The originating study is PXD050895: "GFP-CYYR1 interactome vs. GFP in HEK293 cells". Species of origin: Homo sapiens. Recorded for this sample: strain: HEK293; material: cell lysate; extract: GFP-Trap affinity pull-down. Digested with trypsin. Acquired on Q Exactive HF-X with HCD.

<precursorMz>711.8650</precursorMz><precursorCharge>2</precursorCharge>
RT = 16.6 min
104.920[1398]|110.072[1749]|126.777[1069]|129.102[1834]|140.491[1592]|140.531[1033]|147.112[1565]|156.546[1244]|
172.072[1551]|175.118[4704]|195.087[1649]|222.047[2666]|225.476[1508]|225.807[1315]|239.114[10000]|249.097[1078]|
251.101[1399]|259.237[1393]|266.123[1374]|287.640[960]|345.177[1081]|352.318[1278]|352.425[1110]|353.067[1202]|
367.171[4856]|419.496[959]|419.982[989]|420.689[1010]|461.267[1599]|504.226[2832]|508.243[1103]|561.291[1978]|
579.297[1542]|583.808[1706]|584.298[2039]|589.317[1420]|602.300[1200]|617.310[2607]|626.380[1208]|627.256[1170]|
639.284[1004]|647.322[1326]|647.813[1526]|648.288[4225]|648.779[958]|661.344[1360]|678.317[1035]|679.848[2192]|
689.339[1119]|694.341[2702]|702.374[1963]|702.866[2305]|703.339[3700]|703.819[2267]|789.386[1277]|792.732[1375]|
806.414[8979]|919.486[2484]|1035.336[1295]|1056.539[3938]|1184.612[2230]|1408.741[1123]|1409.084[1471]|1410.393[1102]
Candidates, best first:
* THQHIPYRENK 0.99
Share of listed intensity explained: 46% | Bond coverage: 6 of 10 | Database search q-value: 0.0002 | Precursor neutral mass: 1421.715 Da | Order not fixed by the main ion series: P6-N10
Annotated peaks: {"147.112": "y1", "806.414": "y6", "919.486": "y7", "1056.539": "y8", "1184.612": "y9", "661.344": "y10²⁺", "239.114": "b2", "367.171": "b3", "504.226": "b4", "617.310": "b5", "129.102": "y1-H2O", "789.386": "y6-NH3", "583.808": "y9-H2O²⁺", "584.298": "y9-NH3²⁺", "589.317": "a5", "702.866": "precursor-H2O²⁺", "703.339": "precursor-NH3²⁺", "266.123": "int. HQ", "110.072": "imm. H"}